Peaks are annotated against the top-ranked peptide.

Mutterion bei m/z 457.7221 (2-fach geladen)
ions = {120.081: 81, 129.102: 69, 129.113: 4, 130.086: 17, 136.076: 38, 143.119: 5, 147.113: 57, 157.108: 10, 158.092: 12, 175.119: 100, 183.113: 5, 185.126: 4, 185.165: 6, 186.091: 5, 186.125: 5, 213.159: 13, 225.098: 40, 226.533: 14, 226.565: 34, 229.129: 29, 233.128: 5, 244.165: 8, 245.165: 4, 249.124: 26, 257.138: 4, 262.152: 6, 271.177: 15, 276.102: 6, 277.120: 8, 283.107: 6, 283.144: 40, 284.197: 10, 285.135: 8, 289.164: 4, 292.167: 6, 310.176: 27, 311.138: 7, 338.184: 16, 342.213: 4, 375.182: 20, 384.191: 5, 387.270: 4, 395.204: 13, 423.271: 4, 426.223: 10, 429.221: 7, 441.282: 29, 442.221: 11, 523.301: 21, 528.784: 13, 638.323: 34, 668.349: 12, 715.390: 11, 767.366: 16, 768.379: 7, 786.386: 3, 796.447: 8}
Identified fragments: y1 = 175.119 | y2 = 338.184 | y3 = 395.204 | y4 = 523.301 | y4^2+ = 262.152 | y5 = 638.323 | y6 = 767.366 | y6^2+ = 384.191 | b2 = 277.120 | y1-H2O = 157.108 | y1-NH3 = 158.092 | y6-H2O^2+ = 375.182 | a2 = 249.124 | int. KG = 186.125 | Imm-F = 120.081 | Imm-R = 129.113 | Imm-Y = 136.076
Peptide call: FEDKGYR
How sure: very strong
Monoisotopic mass: 913.4294 Da; Error: +0.3 ppm; Explained intensity: 42%; Backbone bonds with an ion: 6 of 6; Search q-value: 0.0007

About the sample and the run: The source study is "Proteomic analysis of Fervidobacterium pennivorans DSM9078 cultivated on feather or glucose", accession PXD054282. The biological material was derived from Fervidobacterium pennivorans DSM 9078. Recorded for this sample: strain: DSM 9078; genome: CP003260. Protease for the digest: trypsin. The instrument in this experiment was Orbitrap Exploris 480.